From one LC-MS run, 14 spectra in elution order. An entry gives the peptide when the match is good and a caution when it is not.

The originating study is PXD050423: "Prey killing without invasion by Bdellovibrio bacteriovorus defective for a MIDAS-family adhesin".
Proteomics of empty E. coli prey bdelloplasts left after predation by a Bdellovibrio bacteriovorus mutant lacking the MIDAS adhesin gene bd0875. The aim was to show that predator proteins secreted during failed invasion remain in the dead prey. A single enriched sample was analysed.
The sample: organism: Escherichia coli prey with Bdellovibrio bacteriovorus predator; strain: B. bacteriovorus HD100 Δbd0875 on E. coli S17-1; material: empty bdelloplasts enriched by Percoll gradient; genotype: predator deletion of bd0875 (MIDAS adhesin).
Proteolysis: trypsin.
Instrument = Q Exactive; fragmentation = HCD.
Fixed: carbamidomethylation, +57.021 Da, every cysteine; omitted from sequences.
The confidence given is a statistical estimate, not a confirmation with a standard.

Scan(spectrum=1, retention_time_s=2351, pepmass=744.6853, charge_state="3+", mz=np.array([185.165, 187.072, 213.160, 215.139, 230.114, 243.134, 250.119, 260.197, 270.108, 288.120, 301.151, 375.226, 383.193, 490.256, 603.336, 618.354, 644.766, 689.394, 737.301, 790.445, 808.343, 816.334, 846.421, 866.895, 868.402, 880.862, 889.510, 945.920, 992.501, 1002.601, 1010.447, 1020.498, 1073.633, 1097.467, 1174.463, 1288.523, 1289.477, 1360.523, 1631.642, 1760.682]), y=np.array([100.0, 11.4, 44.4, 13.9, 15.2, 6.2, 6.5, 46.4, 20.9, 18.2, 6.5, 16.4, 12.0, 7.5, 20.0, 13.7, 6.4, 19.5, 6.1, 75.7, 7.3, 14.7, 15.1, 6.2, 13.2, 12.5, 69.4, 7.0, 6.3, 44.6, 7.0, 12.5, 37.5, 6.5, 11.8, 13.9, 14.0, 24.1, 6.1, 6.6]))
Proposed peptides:
1. VLESAIANAEHNDGADIDDLK with a sodium ion in place of a proton (+21.982 Da) (unlocalised)	40%
Matched peaks: 260.197 y2; 375.226 y3; 490.256 y4; 603.336 y5; 846.421 y8; 1097.467 y10; 866.895 y16²⁺; 945.920 y18²⁺; 1010.447 y19²⁺; 213.160 b2; 185.165 a2; 270.108 int ESA-H2O; 288.120 int ESA

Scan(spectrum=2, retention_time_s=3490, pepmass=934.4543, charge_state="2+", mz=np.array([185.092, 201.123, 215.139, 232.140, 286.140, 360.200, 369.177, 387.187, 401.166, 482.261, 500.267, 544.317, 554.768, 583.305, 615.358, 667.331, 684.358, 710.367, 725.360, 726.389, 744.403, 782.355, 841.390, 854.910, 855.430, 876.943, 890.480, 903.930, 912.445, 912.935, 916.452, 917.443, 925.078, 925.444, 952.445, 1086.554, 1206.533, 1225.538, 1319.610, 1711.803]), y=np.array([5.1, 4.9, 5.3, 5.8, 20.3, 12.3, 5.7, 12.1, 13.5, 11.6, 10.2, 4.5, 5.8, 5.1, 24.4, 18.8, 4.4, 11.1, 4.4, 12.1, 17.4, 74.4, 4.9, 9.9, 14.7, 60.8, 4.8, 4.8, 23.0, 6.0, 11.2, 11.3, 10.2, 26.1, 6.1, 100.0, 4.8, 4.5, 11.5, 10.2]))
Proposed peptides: unknown

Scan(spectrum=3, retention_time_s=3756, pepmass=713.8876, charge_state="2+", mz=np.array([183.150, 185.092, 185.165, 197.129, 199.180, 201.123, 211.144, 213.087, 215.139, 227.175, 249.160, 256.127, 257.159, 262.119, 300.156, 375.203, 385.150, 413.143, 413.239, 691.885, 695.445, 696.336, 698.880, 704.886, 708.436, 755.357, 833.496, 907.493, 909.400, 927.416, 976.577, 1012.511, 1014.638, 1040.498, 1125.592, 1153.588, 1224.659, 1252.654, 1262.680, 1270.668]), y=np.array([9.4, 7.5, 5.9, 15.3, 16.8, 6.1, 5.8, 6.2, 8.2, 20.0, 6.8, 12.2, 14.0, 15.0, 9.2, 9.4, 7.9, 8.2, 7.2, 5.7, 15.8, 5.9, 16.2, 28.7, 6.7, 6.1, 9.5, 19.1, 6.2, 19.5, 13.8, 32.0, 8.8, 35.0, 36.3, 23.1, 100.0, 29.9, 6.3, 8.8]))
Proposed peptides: unknown

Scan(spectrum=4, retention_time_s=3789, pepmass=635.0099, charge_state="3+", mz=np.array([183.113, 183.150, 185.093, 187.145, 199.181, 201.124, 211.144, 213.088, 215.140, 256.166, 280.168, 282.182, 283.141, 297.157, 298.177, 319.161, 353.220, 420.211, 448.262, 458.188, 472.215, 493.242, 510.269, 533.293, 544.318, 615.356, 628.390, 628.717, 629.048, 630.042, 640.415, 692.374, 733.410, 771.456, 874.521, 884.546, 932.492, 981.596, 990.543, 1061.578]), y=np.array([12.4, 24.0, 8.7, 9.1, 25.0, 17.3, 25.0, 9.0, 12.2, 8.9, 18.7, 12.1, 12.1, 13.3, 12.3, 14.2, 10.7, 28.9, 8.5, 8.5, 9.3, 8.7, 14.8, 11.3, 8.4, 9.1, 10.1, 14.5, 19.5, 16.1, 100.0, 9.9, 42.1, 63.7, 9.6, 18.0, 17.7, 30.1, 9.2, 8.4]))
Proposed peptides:
1. VGGPAQVTMAGSIVTLTGDK as its M+1 isotope	90%
Matched peaks: 319.161 y3; 420.211 y4; 533.293 y5; 733.410 y7; 990.543 y10; 1061.578 y11; 510.269 b6; 493.242 b6-NH3; 692.374 b8-H2O; 283.141 int GGPA; 297.157 int PAQ

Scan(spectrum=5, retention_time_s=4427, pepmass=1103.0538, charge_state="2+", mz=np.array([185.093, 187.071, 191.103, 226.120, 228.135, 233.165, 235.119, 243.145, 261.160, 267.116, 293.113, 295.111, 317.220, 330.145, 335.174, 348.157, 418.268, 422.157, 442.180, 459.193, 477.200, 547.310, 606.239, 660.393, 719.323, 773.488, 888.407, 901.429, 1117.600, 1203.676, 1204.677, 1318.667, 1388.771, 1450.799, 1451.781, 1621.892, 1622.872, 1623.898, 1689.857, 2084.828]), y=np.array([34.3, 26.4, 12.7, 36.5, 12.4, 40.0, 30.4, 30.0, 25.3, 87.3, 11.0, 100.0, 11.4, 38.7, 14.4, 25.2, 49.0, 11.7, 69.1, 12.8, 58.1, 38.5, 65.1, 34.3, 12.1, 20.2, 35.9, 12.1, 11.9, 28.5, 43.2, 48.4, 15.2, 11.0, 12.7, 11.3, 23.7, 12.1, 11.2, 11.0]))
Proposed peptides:
1. [Delta:H(2)C(2)]-AAPSYEELSNSQELLETGIK	30%
Matched peaks: 317.220 y3; 418.268 y4; 547.310 y5; 660.393 y6; 773.488 y7; 1117.600 y10; 1318.667 y12; 1689.857 y15; 335.174 b4-H2O; 330.145 int PSY-H2O; 348.157 int PSY; 422.157 int YEE; 477.200 int PSYE; 606.239 int PSYEE; 719.323 int PSYEEL

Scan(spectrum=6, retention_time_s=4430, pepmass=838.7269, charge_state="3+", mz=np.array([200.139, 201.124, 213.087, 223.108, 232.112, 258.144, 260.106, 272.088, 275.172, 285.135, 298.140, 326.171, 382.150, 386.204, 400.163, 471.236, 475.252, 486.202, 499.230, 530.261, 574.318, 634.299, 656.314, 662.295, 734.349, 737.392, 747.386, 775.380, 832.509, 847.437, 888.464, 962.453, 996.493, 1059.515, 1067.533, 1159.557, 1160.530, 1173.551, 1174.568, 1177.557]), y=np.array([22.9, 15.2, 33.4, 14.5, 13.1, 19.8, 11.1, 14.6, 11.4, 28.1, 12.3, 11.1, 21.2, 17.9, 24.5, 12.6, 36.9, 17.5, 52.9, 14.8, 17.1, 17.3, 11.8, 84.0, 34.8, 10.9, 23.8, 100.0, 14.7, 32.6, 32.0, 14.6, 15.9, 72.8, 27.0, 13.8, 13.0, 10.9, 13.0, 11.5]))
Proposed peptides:
1. HFDVYILSDSYNPDICVAEQK as its M+1 isotope	99%
Matched peaks: 275.172 y2; 475.252 y4; 574.318 y5; 734.349 y6; 847.437 y7; 962.453 y8; 1059.515 y9; 530.261 y9²⁺; 1173.551 y10; 285.135 b2; 400.163 b3; 499.230 b4; 662.295 b5; 775.380 b6; 888.464 b7; 1177.557 b10; 258.144 y2-NH3; 386.204 y3-H2O; 382.150 b3-H2O; 471.236 a4; 634.299 a5; 747.386 a6; 201.124 int LS; 213.087 int PD; 232.112 int CV-CO; 260.106 int CV; 326.171 int PDI; 486.202 int PDIC

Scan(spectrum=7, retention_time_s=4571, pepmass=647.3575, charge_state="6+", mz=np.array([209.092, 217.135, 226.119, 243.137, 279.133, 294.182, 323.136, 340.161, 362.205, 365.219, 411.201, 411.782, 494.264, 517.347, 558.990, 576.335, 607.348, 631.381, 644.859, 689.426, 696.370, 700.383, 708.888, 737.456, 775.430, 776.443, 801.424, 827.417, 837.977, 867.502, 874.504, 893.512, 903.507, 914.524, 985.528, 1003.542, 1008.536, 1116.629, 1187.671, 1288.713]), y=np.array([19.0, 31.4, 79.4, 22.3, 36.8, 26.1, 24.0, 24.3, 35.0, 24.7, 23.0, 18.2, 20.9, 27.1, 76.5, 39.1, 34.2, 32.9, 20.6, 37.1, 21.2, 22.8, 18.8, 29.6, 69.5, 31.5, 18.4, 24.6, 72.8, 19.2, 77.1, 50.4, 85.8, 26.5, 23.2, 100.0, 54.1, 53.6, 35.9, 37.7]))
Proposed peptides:
1. NKKPVVALESTIISHGMPFPQNAQTAIEVEETIRK as its M+3 isotope	85%
Matched peaks: 517.347 y4; 775.430 y6; 874.504 y7; 1003.542 y8; 1116.629 y9; 1187.671 y10; 1288.713 y11; 644.859 y11²⁺; 708.888 y12²⁺; 801.424 y14²⁺; 837.977 b16²⁺; 558.990 b16³⁺; 903.507 b17²⁺; 985.528 y8-H2O; 700.383 y12-NH3²⁺; 226.119 b2-NH3; 340.161 int PQN; 411.201 int PQNA

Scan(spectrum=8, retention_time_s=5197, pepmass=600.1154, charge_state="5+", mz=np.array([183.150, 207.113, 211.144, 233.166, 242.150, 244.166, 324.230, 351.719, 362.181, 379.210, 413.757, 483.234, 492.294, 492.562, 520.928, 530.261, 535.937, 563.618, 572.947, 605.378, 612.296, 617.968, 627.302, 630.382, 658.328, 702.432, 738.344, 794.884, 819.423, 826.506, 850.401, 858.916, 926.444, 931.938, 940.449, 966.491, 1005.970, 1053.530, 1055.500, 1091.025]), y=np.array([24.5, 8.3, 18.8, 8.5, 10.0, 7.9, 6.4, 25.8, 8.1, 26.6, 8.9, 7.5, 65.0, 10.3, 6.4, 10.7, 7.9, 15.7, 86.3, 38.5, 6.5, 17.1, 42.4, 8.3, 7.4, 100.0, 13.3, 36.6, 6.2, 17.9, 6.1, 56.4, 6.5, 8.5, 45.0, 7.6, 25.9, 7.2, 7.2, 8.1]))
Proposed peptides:
1. KGPLNNPADRDHCIQYMVAIPLLFGR as its M+1 isotope	90%
Matched peaks: 379.210 y3; 492.294 y4; 605.378 y5; 702.432 y6; 351.719 y6²⁺; 658.328 b12²⁺; 738.344 b13²⁺; 492.562 b13³⁺; 794.884 b14²⁺; 530.261 b14³⁺; 858.916 b15²⁺; 572.947 b15³⁺; 940.449 b16²⁺; 627.302 b16³⁺; 1005.970 b17²⁺; 1055.500 b18²⁺; 1091.025 b19²⁺; 362.181 y3-NH3; 850.401 b15-NH3²⁺; 931.938 b16-NH3²⁺; 183.150 int PL-CO; 211.144 int PL; 242.150 int IQ; 324.230 int IPL

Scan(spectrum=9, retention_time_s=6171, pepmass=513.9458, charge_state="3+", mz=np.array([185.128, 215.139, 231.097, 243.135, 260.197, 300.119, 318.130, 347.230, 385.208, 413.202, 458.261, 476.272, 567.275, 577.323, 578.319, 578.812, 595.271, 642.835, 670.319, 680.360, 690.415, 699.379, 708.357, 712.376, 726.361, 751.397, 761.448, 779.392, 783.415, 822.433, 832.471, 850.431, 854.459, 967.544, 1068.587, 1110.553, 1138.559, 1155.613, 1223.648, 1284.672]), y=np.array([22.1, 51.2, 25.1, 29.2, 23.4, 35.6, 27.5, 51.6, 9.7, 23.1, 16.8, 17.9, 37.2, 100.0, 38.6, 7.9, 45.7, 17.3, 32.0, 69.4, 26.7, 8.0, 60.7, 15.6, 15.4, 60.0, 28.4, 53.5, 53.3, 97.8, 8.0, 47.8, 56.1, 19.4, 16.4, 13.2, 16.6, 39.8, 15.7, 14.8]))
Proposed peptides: not identified

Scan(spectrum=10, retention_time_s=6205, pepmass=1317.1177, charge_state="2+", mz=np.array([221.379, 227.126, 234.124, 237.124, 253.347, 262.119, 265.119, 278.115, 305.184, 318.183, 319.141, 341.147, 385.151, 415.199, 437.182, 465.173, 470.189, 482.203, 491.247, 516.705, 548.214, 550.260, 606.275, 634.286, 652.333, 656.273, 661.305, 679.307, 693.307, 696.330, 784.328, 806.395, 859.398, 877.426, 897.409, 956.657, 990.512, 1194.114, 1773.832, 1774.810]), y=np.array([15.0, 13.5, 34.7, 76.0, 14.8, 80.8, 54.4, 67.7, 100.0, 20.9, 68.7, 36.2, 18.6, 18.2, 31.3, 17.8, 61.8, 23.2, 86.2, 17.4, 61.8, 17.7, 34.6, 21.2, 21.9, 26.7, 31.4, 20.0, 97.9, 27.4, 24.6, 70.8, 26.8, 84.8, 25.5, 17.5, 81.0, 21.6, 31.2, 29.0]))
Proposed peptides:
1. TYNFGLYPAGDEWQLALSDGETGK as its M+1 isotope	90%
Matched peaks: 305.184 y3; 491.247 y5; 606.275 y6; 693.307 y7; 806.395 y8; 877.426 y9; 990.512 y10; 1773.832 y17; 265.119 b2; 696.330 b6; 859.398 b7; 679.307 b6-NH3; 237.124 a2; 234.124 int NF-CO; 262.119 int NF; 278.115 int YN; 318.183 int FGL; 319.141 int NFG; 341.147 int PAGD; 470.189 int PAGDE; 482.203 int YNFG; 656.273 int PAGDEW

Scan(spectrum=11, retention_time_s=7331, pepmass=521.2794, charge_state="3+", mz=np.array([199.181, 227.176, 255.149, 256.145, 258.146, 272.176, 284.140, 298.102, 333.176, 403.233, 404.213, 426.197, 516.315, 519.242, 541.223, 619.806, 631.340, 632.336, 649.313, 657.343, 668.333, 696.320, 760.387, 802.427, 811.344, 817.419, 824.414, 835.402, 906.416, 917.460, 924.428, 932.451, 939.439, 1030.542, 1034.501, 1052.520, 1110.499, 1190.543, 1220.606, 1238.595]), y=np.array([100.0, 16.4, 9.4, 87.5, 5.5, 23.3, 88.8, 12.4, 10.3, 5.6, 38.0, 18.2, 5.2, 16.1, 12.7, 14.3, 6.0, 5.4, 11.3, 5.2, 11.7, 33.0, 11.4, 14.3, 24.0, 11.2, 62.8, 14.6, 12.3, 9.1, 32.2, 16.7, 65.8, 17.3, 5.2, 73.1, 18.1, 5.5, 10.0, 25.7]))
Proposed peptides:
1. LLPWIDGLLDAGEK plus a sodium ion in place of a proton (+21.982 Da), site not determined	90%
Matched peaks: 333.176 y3; 404.213 y4; 519.242 y5; 632.336 y6; 802.427 y8; 939.439 y9; 1052.520 y10; 1238.595 y11; 619.806 y11²⁺; 668.333 y12²⁺; 227.176 b2; 760.387 b6; 817.419 b7; 258.146 y2-H2O; 1034.501 y10-H2O; 1220.606 y11-H2O; 199.181 a2; 256.145 int PW-CO; 284.140 int PW

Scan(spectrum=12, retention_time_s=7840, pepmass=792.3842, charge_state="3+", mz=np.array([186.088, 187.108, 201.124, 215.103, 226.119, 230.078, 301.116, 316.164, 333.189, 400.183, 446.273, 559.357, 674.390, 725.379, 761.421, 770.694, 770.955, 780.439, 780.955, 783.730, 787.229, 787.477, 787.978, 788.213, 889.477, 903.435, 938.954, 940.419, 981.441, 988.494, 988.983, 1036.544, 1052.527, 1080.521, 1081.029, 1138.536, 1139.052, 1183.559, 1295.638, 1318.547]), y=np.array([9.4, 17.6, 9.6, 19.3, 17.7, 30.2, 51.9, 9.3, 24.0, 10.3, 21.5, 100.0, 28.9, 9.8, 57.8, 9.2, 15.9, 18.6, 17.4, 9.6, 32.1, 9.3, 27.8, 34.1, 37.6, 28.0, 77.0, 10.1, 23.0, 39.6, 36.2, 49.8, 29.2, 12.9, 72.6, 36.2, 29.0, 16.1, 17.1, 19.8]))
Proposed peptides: no reliable match

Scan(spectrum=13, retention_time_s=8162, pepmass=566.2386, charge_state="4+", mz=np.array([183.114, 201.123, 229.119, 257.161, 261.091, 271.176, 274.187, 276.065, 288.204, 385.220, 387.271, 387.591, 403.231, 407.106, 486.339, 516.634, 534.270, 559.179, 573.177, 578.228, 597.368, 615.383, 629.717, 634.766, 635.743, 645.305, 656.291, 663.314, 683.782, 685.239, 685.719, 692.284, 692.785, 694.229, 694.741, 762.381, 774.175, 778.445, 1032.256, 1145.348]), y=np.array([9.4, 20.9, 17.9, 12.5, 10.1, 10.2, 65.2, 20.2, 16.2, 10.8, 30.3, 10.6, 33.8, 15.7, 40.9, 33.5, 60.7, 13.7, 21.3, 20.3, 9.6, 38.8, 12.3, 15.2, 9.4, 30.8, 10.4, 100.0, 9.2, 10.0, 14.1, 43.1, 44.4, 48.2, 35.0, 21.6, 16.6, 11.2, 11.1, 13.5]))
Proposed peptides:
1. CDMVDDEELLELVEMEVR with a calcium ion in place of two protons (+37.947 Da) (unlocalised)	90%
Matched peaks: 274.187 y2; 403.231 y3; 534.270 y4; 663.314 y5; 762.381 y6; 276.065 b2; 407.106 b3; 774.175 b6; 1032.256 b8; 1145.348 b9; 257.161 y2-NH3; 385.220 y3-H2O; 645.305 y5-H2O; 201.123 int VE-CO; 229.119 int VE; 261.091 int EM

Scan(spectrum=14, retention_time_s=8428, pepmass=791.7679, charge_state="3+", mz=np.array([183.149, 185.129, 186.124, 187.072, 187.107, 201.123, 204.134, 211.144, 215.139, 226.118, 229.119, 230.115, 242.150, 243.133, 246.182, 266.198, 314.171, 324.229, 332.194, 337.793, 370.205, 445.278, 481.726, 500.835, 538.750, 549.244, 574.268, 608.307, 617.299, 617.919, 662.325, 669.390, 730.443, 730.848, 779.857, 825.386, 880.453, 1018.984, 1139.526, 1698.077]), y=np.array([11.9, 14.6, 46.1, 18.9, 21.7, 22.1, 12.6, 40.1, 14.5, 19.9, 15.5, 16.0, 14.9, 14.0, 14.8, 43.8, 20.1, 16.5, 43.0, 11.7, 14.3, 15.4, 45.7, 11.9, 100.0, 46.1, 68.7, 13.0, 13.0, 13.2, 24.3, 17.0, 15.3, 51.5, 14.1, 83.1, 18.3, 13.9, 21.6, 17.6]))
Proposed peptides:
1. RNYDIYHNALAELIQLLGAGK as its M+1 isotope	99%
Matched peaks: 204.134 y2; 332.194 y4; 445.278 y5; 549.244 b4; 662.325 b5; 825.386 b6; 481.726 b7²⁺; 538.750 b8²⁺; 574.268 b9²⁺; 730.848 b12²⁺; 186.124 y2-H2O; 187.107 y2-NH3; 669.390 y7-NH3; 185.129 int AL; 201.123 int DI-CO; 215.139 int EL-CO; 229.119 int DI; 242.150 int IQ; 243.133 int EL; 314.171 int LAE